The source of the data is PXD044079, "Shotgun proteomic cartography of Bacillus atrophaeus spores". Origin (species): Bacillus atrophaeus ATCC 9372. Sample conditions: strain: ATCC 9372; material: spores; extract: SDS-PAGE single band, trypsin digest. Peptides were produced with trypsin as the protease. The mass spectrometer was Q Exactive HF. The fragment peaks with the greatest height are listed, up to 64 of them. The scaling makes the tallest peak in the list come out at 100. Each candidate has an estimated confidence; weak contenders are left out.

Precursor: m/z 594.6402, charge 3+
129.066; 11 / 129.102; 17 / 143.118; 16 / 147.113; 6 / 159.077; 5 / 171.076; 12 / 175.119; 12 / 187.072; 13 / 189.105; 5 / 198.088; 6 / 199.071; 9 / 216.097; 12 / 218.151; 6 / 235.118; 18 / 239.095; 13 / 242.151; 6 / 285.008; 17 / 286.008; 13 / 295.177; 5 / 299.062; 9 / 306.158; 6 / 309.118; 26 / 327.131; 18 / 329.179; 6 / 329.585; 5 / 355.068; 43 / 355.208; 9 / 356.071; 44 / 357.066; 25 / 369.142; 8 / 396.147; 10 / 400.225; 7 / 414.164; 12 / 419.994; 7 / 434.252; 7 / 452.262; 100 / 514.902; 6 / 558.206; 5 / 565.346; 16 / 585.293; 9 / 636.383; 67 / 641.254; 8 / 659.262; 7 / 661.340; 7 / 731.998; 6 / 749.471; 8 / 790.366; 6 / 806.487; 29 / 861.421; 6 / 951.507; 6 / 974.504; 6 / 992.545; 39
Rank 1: ESQSSTGIGEGIAIPHAK
Certainty: confident
Other contenders: n/a
Bond coverage: 9 of 17; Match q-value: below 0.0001; From protein: PTS fructose transporter subunit IIA (BATR1942_04965, A0ABM5LVH5)
Annotation:
mz,ion
129.102,y1-H2O
147.113,y1
159.077,internal TG
187.072,internal GE
198.088,internal SQ-H2O
199.071,b2-H2O
216.097,internal SQ
218.151,y2
235.118,internal PH
242.151,internal GIA
306.158,internal PHA
327.131,b3-H2O
329.179,internal TGIG
355.208,y3
414.164,b4-H2O
434.252,y4-H2O
452.262,y4
565.346,y5
636.383,y6
659.262,b7-H2O
749.471,y7
790.366,b8
806.487,y8
992.545,y10